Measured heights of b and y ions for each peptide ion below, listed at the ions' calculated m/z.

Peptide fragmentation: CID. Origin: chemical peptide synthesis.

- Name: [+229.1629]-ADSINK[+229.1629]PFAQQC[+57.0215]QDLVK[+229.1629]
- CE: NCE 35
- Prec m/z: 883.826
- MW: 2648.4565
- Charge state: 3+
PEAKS
[301.207,4] "b(1)"
[376.276,33] "y(1)"
[416.234,34] "b(2)"
[475.344,14] "y(2)"
[503.266,7] "b(3)"
[544.329,21] "b(6)++"
[588.428,49] "y(3)"
[592.856,2] "b(7)++"
[616.350,6] "b(4)"
[666.390,21] "b(8)++"
[701.908,26] "b(9)++"
[703.455,16] "y(4)"
[730.393,10] "b(5)"
[765.938,36] "b(10)++"
[781.914,11] "y(11)++"
[829.967,33] "b(11)++"
[831.514,17] "y(5)"
[909.982,12] "b(12)++"
[960.542,15] "y(12)++"
[974.012,9] "b(13)++"
[991.544,20] "y(6)"
[1017.564,11] "y(13)++"
[1031.525,100] "b(14)++"
[1074.106,10] "y(14)++"
[1087.651,35] "b(6)"
[1117.622,72] "y(15)++"
[1119.603,14] "y(7)"
[1137.601,36] "b(16)++"
[1175.135,13] "y(16)++"
[1247.661,72] "y(8)"
[1318.699,8] "y(9)"
[1331.772,4] "b(8)"
[1402.809,5] "b(9)"
[1465.767,2] "y(10)"
[1530.868,3] "b(10)"
[1562.820,14] "y(11)"
[1658.927,2] "b(11)"
END

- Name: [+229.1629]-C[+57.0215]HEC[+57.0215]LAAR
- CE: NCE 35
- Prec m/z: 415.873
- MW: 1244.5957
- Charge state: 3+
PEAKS
[159.100,1] "y(3)++"
[175.119,29] "y(1)"
[215.642,4] "y(4)++"
[246.156,24] "y(2)"
[264.134,34] "b(2)++"
[295.658,9] "y(5)++"
[317.193,66] "y(3)"
[328.655,100] "b(3)++"
[360.179,14] "y(6)++"
[390.201,44] "b(1)"
[408.670,45] "b(4)++"
[428.708,7] "y(7)++"
[430.277,61] "y(4)"
[465.212,21] "b(5)++"
[500.731,26] "b(6)++"
[527.260,89] "b(2)"
[536.249,13] "b(7)++"
[590.308,97] "y(5)"
[656.302,17] "b(3)"
[719.350,21] "y(6)"
END

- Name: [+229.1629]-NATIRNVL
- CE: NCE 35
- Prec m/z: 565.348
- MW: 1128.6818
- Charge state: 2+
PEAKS
[231.170,3] "y(2)"
[307.703,6] "y(5)++"
[344.213,21] "b(1)"
[345.213,1] "y(3)"
[393.245,74] "b(5)++"
[393.745,2] "y(7)++"
[415.250,16] "b(2)"
[450.267,100] "b(6)++"
[499.801,76] "b(7)++"
[501.314,9] "y(4)"
[516.298,38] "b(3)"
[614.398,11] "y(5)"
[629.382,44] "b(4)"
[715.446,25] "y(6)"
[785.483,5] "b(5)"
[786.483,34] "y(7)"
[899.526,3] "b(6)"
[998.594,1] "b(7)"
END